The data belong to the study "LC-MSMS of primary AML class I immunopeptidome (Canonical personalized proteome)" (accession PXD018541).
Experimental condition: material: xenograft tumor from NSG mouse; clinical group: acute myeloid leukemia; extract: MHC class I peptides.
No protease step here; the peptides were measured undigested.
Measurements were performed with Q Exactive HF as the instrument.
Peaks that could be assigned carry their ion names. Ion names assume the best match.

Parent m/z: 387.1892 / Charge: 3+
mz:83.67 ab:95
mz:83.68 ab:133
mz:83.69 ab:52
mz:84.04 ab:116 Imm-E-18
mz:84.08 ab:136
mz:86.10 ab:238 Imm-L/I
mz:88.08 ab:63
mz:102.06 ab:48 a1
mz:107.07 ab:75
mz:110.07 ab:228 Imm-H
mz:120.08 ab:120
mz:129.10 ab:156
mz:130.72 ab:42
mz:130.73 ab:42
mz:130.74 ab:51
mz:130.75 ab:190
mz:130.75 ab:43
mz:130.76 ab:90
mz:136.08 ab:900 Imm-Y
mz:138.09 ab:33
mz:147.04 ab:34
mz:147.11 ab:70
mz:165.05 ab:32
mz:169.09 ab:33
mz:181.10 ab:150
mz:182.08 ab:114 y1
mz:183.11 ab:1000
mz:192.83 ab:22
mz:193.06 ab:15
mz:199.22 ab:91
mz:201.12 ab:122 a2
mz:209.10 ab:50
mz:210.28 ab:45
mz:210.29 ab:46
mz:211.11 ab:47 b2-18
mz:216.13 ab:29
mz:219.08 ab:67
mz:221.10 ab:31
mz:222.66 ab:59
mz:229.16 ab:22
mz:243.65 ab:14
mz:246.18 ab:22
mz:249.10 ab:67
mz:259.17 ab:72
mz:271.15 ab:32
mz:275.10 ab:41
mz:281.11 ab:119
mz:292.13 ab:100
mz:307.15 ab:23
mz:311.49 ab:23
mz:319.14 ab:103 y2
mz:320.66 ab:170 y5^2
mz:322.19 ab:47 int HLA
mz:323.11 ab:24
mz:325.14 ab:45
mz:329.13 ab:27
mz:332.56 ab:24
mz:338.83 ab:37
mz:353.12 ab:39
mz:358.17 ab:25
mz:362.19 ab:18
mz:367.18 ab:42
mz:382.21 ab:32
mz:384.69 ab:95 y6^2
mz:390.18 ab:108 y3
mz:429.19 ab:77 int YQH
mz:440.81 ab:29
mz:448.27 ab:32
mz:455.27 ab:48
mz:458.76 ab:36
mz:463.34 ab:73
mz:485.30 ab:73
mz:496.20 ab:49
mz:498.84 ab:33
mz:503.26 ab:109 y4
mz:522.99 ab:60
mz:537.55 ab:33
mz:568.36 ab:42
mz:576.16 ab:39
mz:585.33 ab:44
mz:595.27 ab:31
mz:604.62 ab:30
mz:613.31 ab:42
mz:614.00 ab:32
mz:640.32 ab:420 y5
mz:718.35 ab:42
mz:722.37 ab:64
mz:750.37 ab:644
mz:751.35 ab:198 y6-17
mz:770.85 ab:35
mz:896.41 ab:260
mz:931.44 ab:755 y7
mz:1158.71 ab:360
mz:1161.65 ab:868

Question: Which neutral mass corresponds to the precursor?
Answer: 1158.546 Da; that is (m/z − 1.00728) times 3.

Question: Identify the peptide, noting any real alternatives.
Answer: EVYQHLAHY, 0.99